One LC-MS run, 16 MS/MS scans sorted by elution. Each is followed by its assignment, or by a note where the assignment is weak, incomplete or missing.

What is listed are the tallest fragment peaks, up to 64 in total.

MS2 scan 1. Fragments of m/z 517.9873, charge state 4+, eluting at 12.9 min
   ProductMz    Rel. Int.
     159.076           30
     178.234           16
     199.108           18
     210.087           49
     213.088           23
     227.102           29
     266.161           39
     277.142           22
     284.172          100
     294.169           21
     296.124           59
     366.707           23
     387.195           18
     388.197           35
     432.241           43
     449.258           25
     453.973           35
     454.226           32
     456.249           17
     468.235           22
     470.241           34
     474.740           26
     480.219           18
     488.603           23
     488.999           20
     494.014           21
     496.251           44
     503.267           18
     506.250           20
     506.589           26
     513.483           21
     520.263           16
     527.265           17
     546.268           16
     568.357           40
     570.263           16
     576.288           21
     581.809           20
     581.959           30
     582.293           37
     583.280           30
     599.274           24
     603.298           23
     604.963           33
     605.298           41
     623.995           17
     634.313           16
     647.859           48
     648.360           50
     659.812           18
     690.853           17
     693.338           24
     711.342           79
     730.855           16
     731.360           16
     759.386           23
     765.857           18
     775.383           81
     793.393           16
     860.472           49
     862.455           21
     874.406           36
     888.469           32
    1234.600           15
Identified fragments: b2 at 159.08; y2-H2O at 266.16; y2 at 284.17; y4 at 496.25; y13^3 at 506.59; parent-H2O^4 at 513.48; y10^2 at 570.26; y15^3 at 581.96; y15^3 isotope at 582.29; y5 at 583.28; y11^2 at 634.31; y12^2 at 690.85; y7-H2O at 693.34; y7 at 711.34; y13^2 at 759.39; y8 at 874.41
Putative peptide: GTS(+79.97)PEHLKQHYGASPDHK
Assignment confidence: 95%
Other contenders: none close
Modified residues: phosphorylation on S3
Precursor mass error: +1.8 ppm

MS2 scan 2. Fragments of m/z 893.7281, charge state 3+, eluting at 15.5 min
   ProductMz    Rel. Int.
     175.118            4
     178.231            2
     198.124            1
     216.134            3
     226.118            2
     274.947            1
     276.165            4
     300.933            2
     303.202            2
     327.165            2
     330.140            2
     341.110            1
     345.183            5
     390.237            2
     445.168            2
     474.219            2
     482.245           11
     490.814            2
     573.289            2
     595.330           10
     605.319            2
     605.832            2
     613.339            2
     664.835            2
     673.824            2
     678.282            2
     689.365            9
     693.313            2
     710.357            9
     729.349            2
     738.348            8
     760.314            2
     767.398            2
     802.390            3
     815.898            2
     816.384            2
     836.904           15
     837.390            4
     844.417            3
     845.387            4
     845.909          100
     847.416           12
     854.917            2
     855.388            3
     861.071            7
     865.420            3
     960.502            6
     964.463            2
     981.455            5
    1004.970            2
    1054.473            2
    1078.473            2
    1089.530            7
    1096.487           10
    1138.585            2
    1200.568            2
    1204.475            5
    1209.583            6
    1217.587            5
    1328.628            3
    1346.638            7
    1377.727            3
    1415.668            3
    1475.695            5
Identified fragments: y3 at 303.20; b4 at 330.14; y4 at 390.24; b5 at 445.17; y6-H2O at 573.29; y12-H3PO4^2 at 605.32; b14-NH3^2 at 678.28; y14-H3PO4^2 at 689.37; y14-H2O^2 at 729.35; y14^2 at 738.35; y8-H2O at 767.40; b9 at 845.39; parent-H3PO4^3 at 861.07; y20-H3PO4^2 at 1004.97; b22-H3PO4^2 at 1096.49; y11-H3PO4 at 1138.59; b12 at 1204.48; y14-H3PO4 at 1377.73; y14 at 1475.70
Putative peptide: SGGQDKGSQEDDPAAS(+79.97)QRPPSNSGVK
Assignment confidence: 75%
Other contenders: SGGQDKGSQEDDPAASQRPPS(+79.97)NSGVK - 10%

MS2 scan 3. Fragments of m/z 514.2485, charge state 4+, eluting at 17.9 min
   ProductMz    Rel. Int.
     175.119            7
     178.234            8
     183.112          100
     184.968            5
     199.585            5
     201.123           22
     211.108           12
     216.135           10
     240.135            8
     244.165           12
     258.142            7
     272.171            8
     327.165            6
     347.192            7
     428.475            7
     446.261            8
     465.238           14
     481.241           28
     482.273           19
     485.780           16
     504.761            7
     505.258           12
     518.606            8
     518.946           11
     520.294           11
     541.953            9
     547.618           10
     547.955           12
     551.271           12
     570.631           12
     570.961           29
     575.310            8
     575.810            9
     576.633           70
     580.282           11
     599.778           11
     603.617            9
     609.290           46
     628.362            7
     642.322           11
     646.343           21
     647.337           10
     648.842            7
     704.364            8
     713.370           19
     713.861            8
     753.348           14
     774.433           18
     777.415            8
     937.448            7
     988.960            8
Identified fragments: a2 at 201.12; b2-H2O at 211.11; y2-H2O at 258.14; y3 at 347.19; y4 at 446.26; y9^2 at 485.78; y10-H3PO4^2 at 520.29; y14^3 at 551.27; y5 at 575.31; y15^3 at 580.28; y16^3 at 609.29; y17^3 at 642.32; y6 at 646.34; y12-H3PO4^2 at 648.84; y13-H3PO4^2 at 713.37; y13-H2O^2 at 753.35; y7 at 774.43; y14-H3PO4^2 at 777.42
Putative peptide: EVSSKEEQS(+79.97)PVKAEVAEK
Assignment confidence: 99%
Other contenders: none close
Modified residues: phosphorylation on S9
Precursor mass error: +1.6 ppm

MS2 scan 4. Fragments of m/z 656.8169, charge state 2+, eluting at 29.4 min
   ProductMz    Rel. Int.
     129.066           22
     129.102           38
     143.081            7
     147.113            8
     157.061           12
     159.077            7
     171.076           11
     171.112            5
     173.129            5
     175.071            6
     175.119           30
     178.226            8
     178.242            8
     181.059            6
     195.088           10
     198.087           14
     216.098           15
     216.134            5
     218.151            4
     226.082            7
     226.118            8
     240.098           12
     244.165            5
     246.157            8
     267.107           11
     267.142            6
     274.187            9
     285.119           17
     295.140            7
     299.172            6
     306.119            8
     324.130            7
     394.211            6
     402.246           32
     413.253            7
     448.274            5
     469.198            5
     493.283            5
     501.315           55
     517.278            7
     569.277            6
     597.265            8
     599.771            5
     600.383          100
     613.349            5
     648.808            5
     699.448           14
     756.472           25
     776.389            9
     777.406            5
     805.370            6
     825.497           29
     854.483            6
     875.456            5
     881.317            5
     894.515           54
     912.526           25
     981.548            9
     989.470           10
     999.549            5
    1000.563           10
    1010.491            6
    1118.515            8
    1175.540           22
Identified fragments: b2 at 129.07; internal SS-H2O at 157.06; internal AS at 159.08; internal SS at 175.07; y1 at 175.12; b3-H2O at 198.09; b3 at 216.10; y2 at 274.19; b4-H2O at 285.12; y3 at 402.25; y8-H3PO4^2 at 413.25; y4 at 501.32; y5 at 600.38; y6 at 699.45; y7 at 756.47; y8-H3PO4 at 825.50; y9-H3PO4 at 912.53; y10-H3PO4 at 999.55
Putative peptide: GASSSS(+79.97)GVVVQVR
Assignment confidence: 95%
Other contenders: none close
Modified residues: phosphorylation on S6
Precursor mass error: +0.6 ppm

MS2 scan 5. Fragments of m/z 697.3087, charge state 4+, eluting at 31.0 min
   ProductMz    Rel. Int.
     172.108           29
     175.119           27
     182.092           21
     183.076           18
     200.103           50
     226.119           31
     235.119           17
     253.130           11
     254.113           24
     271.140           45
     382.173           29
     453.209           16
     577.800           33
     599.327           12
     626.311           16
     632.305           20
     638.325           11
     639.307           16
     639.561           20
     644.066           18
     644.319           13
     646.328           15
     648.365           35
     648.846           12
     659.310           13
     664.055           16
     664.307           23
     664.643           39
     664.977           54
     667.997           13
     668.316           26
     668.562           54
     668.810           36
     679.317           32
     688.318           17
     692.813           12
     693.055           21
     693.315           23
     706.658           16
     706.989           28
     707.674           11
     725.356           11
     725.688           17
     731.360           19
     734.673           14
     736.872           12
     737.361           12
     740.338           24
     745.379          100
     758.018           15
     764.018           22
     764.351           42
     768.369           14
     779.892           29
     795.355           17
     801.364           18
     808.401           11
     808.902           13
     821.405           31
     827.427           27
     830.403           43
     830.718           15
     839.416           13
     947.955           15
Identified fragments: a2 at 172.11; y1 at 175.12; b2-H2O at 182.09; b2-NH3 at 183.08; b2 at 200.10; internal PH at 235.12; b3-H2O at 253.13; b3-NH3 at 254.11; b3 at 271.14; b4-NH3 at 382.17; b5-NH3 at 453.21; y11^2 at 577.80; y5 at 599.33; y12^2 at 646.33; y18^3 at 664.64; y18^3 isotope at 664.98; parent-NH3^4 at 693.06; y14-NH3^2 at 736.87; y14^2 at 745.38; y15-H3PO4^2 at 779.89; y7 at 827.43
Putative peptide: QAAQATGS(+79.97)PHTS(+79.97)PTHGGGRPMPMPVR
Assignment confidence: 70%
Other contenders: QAAQAT(+79.97)GSPHTS(+79.97)PTHGGGRPMPMPVR - 10%; QAAQAT(+79.97)GS(+79.97)PHTSPTHGGGRPMPMPVR - 5%; another sequence or form - 15%

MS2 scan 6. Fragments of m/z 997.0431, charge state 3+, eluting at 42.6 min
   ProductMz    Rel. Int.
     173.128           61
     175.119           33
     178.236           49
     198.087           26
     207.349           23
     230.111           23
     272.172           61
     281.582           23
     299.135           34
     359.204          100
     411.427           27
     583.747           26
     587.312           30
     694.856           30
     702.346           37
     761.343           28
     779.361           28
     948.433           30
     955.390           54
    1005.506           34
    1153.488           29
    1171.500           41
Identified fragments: nothing assigned
Putative peptide: unidentified

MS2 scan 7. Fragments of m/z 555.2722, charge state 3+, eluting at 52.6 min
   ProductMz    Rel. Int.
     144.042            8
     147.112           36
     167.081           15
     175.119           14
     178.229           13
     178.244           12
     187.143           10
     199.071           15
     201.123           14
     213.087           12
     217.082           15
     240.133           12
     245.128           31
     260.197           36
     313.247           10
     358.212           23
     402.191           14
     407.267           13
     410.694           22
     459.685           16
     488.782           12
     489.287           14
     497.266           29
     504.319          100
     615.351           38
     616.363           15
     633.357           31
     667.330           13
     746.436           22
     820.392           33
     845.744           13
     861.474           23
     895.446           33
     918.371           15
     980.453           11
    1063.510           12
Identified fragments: y1 at 147.11; internal DT-H2O at 199.07; internal DT at 217.08; internal PF at 245.13; y2 at 260.20; internal PFL at 358.21; y3 at 407.27; b7-H3PO4^2 at 410.69; b7^2 at 459.69; b4-H3PO4 at 489.29; y4 at 504.32; y5-H2O at 615.35; y5 at 633.36; b7-H3PO4 at 820.39; y7 at 861.47; b7 at 918.37
Putative peptide: KKYS(+79.97)DTDIEPFLK
Assignment confidence: 95%
Other contenders: none close
Modified residues: phosphorylation on S4
Precursor mass error: +2.5 ppm

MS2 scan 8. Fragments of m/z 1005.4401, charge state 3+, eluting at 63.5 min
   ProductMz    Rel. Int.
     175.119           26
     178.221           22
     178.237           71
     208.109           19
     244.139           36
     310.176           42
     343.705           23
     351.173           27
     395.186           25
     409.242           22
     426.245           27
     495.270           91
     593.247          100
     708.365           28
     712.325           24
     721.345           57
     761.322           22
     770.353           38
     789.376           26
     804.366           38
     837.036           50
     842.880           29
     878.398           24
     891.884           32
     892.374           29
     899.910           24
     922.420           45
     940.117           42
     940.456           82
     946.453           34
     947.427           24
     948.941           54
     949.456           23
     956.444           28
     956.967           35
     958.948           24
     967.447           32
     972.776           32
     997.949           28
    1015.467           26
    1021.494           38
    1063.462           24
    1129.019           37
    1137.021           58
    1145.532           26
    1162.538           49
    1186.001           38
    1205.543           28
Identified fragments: b2 at 244.14; y2 at 310.18; internal NHV at 351.17; y3 at 409.24; b4-H3PO4 at 426.25; b10^2 at 593.25; b16-H3PO4^2 at 891.88; y7 at 922.42; parent-H3PO4^3 at 972.78; b18-H3PO4^2 at 997.95; y8 at 1021.49; b19-H3PO4^2 at 1063.46; y20^2 at 1162.54; b21-H3PO4^2 at 1186.00
Putative peptide: SRS(+79.97)LS(+79.97)PGRSPSSYDNEIVMMNHVYK
Assignment confidence: 65%
Other contenders: S(+79.97)RSLS(+79.97)PGRSPSSYDNEIVMMNHVYK - 10%; another sequence or form - 25%

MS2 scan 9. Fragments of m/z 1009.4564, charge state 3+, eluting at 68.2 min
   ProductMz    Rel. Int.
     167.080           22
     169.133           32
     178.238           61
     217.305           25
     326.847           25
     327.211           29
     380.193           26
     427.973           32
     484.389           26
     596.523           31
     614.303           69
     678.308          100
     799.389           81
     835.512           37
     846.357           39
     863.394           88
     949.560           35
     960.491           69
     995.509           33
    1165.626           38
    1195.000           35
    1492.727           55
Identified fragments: b3 at 327.21; y6-CH4SO at 614.30; y6 at 678.31; y8-CH4SO at 799.39; b8 at 835.51; y8-NH3 at 846.36; y8 at 863.39; b9 at 949.56; y10-CH4SO at 995.51; b11 at 1165.63; b14-H3PO4 at 1492.73
Putative peptide: GRIPIVAQNSEEES(+79.97)PLS(+79.97)PVGQPMGM(+15.99)AR
Assignment confidence: 45%
Other contenders: GRIPIVAQNSEEES(+79.97)PLS(+79.97)PVGQPM(+15.99)GMAR - 40%; another sequence or form - 15%

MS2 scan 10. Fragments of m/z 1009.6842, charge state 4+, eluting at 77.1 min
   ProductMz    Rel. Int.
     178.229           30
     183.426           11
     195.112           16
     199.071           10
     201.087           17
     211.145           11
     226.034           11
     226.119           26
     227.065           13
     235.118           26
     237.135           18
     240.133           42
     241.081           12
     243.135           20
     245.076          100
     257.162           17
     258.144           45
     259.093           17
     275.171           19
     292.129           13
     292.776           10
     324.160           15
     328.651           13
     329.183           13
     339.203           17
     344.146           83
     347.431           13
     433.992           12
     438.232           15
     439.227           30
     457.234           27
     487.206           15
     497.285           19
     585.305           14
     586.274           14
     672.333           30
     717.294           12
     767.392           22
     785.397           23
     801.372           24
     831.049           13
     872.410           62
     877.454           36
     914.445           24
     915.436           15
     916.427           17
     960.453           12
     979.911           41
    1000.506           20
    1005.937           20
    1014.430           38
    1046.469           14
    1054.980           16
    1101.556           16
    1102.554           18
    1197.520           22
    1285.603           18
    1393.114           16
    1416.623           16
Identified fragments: internal AE at 201.09; b2-H2O at 227.07; internal HP at 235.12; internal VH at 237.14; internal EE-H2O at 241.08; internal IE at 243.14; b2 at 245.08; y2-H2O at 257.16; y2-NH3 at 258.14; internal EE at 259.09; y2 at 275.17; internal YQ at 292.13; internal EKA at 329.18; b3 at 344.15; y3 at 438.23; b4-H2O at 439.23; b4 at 457.23; y4 at 585.31; b5 at 586.27; y5 at 672.33; b7-H2O at 767.39; b7 at 785.40; y6 at 801.37; y7 at 872.41; b8 at 914.45; y8 at 1000.51; y17-H3PO4^2 at 1014.43; y9 at 1101.56; y9 isotope at 1102.55; b11 at 1285.60
Putative peptide: EDVIEKAELEEMEEVHPS(+79.97)DEEEEETKAESFYQK
Assignment confidence: 98%
Other contenders: none close
Modified residues: phosphorylation on S18
Precursor mass error: +1.2 ppm

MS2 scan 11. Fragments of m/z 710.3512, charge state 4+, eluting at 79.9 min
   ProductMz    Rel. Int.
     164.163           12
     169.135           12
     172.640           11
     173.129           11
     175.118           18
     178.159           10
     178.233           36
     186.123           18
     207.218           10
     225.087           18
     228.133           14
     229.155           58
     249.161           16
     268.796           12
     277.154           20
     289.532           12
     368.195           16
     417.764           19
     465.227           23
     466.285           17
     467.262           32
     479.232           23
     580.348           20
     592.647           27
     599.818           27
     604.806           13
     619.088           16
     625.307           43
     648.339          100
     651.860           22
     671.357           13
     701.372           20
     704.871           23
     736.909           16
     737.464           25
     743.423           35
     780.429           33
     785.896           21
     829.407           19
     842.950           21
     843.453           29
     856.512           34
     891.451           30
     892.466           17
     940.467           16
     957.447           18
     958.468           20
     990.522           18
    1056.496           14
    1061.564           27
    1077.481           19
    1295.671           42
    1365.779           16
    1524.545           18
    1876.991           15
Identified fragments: y1 at 175.12; b5-H3PO4^2 at 228.13; b9-H3PO4^2 at 479.23; y11^2 at 599.82; y12^2 at 648.34; y13^2 at 704.87; y15^2 at 842.95; y15^2 isotope at 843.45; y8 at 891.45; b9-H3PO4 at 957.45; y9 at 990.52; b10-H3PO4 at 1056.50; y10 at 1061.56; y12 at 1295.67
Putative peptide: GSIS(+79.97)KDC(+57.02)NLVYLIPHAVGSSEDLKR
Assignment confidence: 45%
Other contenders: GS(+79.97)ISKDC(+57.02)NLVYLIPHAVGSSEDLKR - 40%

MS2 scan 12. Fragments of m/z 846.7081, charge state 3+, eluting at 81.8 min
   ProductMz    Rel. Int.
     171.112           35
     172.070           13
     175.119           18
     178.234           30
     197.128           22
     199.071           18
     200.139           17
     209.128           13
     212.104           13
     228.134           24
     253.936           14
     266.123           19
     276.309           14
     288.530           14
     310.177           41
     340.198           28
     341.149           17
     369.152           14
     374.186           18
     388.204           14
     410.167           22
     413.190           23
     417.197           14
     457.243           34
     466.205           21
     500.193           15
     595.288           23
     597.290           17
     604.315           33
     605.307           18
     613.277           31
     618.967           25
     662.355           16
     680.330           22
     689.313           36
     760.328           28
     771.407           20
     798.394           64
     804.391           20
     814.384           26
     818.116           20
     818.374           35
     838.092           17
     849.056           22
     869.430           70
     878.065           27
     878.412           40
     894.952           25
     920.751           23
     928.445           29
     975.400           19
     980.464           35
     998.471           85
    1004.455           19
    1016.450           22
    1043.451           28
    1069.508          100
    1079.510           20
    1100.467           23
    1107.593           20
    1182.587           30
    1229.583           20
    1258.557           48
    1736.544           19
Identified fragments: b2 at 171.11; a3 at 200.14; b3 at 228.13; internal AGH at 266.12; y2 at 310.18; internal GGMK at 374.19; internal AGHF at 413.19; y3 at 457.24; y4 at 604.32; y6 at 798.39; y7 at 869.43; b10-H3PO4 at 928.45; y8-H2O at 980.46; y8 at 998.47; y9 at 1069.51; y10 at 1182.59; b13-H3PO4 at 1258.56
Putative peptide: GIGGMKPS(+79.97)MSDTNLAEAGHFFYK
Assignment confidence: 45%
Other contenders: GIGGMKPSMS(+79.97)DTNLAEAGHFFYK - 45%; GIGGMKPSMSDT(+79.97)NLAEAGHFFYK - 10%

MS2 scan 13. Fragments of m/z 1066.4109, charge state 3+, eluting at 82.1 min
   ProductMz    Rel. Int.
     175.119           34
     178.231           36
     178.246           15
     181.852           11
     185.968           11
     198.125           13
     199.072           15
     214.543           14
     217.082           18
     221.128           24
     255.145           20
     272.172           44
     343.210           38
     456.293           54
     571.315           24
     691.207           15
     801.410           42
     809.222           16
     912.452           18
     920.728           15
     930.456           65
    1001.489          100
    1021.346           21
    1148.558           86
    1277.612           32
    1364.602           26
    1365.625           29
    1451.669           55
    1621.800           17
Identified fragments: y1 at 175.12; b2-H2O at 199.07; b2 at 217.08; y2-NH3 at 255.15; y2 at 272.17; y3 at 343.21; y4 at 456.29; y5 at 571.32; b6-H3PO4 at 691.21; y7 at 801.41; y8-H2O at 912.45; y8 at 930.46; y9 at 1001.49; y10 at 1148.56; y11 at 1277.61; y13 at 1451.67
Putative peptide: TDS(+79.97)THS(+79.97)SNESEYTFSSEFAETEDIAPR
Assignment confidence: 20%
Other contenders: TDS(+79.97)T(+79.97)HSSNESEYTFSSEFAETEDIAPR - 10%; TDST(+79.97)HS(+79.97)SNESEYTFSSEFAETEDIAPR - 10%; TDS(+79.97)THSSNES(+79.97)EYTFSSEFAETEDIAPR - 10%; another sequence or form - 50%

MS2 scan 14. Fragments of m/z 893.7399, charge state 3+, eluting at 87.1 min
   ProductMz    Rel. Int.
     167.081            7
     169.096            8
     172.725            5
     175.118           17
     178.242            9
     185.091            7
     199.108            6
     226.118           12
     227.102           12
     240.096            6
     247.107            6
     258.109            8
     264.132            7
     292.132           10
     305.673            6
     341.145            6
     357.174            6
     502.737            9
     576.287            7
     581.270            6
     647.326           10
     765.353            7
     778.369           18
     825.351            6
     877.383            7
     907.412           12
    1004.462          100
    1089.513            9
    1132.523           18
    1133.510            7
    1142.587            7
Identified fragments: y1 at 175.12; internal PE-CO at 199.11; internal QP at 226.12; internal PE at 227.10; internal EQ-H2O at 240.10; internal EQ at 258.11; internal QVE at 357.17; y8^2 at 502.74; y4 at 576.29; y5 at 647.33; y6 at 778.37; y7 at 907.41; y8 at 1004.46; y9 at 1132.52
Putative peptide: FGFSSC(+57.02)TLQVEQYQPEMAQC(+57.02)LR
Assignment confidence: 90%
Other contenders: none close
Modified residues: carbamidomethylation on C6 and carbamidomethylation on C20
Precursor mass error: +1.9 ppm

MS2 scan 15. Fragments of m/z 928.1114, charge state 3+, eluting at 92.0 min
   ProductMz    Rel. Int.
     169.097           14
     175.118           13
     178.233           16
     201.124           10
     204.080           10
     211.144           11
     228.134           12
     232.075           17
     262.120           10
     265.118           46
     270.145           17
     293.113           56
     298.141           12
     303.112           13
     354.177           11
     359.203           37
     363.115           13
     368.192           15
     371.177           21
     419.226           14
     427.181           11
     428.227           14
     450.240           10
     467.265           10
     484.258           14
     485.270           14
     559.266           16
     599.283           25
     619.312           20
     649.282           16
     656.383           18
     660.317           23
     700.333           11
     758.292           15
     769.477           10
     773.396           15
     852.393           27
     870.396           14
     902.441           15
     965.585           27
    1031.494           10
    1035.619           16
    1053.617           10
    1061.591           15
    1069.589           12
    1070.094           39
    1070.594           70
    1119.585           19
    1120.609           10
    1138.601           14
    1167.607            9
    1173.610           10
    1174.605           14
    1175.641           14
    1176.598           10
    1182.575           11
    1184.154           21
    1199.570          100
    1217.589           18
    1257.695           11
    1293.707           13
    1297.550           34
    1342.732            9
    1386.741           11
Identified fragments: y1 at 175.12; b2 at 228.13; internal PAE at 298.14; y3 at 359.20; b4-H2O at 368.19; internal PC(+57.02)L at 371.18; y7-H2O^2 at 427.18; y4-H3PO4 at 428.23; b5-H2O at 467.27; internal PC(+57.02)LL at 484.26; b5 at 485.27; y5-H3PO4 at 559.27; internal PC(+57.02)LLD at 599.28; y11^2 at 649.28; y6-H3PO4 at 660.32; internal PC(+57.02)LLDT at 700.33; y6 at 758.29; y7-H3PO4 at 773.40; y23^3 at 852.39; y8-H3PO4 at 902.44; y9-H3PO4 at 1031.49; y11-H3PO4 at 1199.57; y11 at 1297.55
Putative peptide: LNGTVPC(+57.02)LLDTSTIPAEELTMS(+79.97)PSR
Assignment confidence: 90%
Other contenders: none close
Modified residues: carbamidomethylation on C7 and phosphorylation on S22
Precursor mass error: +5.7 ppm

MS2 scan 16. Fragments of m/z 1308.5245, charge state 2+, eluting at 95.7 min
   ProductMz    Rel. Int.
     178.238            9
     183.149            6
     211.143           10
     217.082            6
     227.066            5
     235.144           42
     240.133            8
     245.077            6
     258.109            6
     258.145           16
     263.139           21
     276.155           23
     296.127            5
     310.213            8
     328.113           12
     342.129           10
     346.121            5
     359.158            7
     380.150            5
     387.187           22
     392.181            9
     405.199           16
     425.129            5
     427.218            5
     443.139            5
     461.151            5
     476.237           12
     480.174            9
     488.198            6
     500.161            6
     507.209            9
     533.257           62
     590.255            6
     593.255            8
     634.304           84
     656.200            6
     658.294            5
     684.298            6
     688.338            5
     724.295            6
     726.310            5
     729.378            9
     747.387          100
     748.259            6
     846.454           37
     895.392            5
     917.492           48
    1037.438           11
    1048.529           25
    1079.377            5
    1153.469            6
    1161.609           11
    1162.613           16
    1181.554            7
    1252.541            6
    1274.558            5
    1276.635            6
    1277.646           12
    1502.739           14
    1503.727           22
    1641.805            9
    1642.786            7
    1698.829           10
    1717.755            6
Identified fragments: internal DT at 217.08; internal ED-H2O at 227.07; a2 at 235.14; internal ED at 245.08; internal GAE at 258.11; y2-H2O at 258.15; b2 at 263.14; y2 at 276.16; internal EDT-H2O at 328.11; internal PED at 342.13; internal EDT at 346.12; internal TGAE at 359.16; y3-H2O at 387.19; b3 at 392.18; y3 at 405.20; internal EDTD at 461.15; y4 at 476.24; b4 at 507.21; y5 at 533.26; y6 at 634.30; y7-H2O at 729.38; y7 at 747.39; y8 at 846.45; y9 at 917.49; y10 at 1048.53; y11 at 1161.61; y12 at 1276.64; y14 at 1502.74
Putative peptide: YVEDTDGS(+79.97)S(+79.97)PEDLMAVLTGAEEK
Assignment confidence: 65%
Other contenders: YVEDT(+79.97)DGSS(+79.97)PEDLMAVLTGAEEK - 25%; YVEDT(+79.97)DGS(+79.97)SPEDLMAVLTGAEEK - 5%

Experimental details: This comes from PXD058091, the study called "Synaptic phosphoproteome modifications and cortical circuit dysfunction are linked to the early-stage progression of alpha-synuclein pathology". Sample source (organism): Mus musculus. Sample details: strain: C57; material: sensorimotor cortex homogenate; treatment: alpha-synuclein preformed fibrils; time: 3 months post-injection; extract: phosphopeptide enrichment (PolyMAC). Proteolytic enzyme: trypsin. The mass spectrometer used was Orbitrap Fusion Lumos, with HCD as the fragmentation method.